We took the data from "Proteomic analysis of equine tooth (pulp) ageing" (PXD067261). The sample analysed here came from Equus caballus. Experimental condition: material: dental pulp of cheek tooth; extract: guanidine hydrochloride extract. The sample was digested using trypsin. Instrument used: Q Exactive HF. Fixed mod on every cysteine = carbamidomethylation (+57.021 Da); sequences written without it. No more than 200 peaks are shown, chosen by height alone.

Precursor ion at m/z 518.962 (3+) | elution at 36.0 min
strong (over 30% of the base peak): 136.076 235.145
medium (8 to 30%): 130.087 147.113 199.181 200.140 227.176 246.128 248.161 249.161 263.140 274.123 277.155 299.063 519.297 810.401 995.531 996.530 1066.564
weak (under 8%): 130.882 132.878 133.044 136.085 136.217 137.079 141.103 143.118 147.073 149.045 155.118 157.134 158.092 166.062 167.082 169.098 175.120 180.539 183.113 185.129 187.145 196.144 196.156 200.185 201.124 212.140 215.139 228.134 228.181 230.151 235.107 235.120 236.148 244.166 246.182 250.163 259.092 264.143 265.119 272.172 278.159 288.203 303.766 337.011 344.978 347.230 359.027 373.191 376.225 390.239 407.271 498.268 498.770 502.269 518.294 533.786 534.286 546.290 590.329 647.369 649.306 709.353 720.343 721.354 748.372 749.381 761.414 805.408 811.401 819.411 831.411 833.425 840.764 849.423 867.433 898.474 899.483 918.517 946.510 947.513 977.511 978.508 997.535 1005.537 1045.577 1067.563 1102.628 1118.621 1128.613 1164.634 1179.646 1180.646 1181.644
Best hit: none found
Measured neutral mass: 1553.864 Da